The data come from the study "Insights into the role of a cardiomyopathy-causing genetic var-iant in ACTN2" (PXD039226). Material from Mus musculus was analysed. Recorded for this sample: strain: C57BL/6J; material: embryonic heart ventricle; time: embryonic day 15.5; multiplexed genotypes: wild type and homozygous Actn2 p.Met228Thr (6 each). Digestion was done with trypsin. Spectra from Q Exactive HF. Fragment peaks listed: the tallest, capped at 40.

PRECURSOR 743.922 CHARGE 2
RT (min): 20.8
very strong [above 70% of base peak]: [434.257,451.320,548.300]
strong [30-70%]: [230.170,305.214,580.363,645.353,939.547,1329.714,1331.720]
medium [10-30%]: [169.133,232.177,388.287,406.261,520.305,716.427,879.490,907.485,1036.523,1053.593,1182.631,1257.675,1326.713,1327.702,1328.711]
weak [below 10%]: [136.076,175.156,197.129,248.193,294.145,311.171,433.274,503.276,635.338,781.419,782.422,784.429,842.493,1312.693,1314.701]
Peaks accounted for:
- 136.08: immonium Y
- 169.13: internal-PV-CO
- 197.13: internal-PV
- 305.21: tag ion
- 311.17: internal-NPV
- 406.26: a1
- 434.26: b1
- 451.32: y1
- 520.31: a2
- 548.30: b2
- 580.36: y2
- 645.35: b3
- 842.49: y4
- 879.49: a5
- 907.49: b5
- 939.55: y5
- 1036.52: b6
- 1053.59: y6
Shortlist:
* [TMTpro]-ENPVYEK[TMTpro] 98%
Mods: a TMTpro tag on the N-terminus and a TMTpro tag on K7
Theoretical neutral mass: 1485.8324 Da
Cleavages seen: 5 of 6
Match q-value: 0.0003
Species: Mus musculus
Precursor neutral mass: 1485.829 Da
Residues whose order the peaks leave open: V4-Y5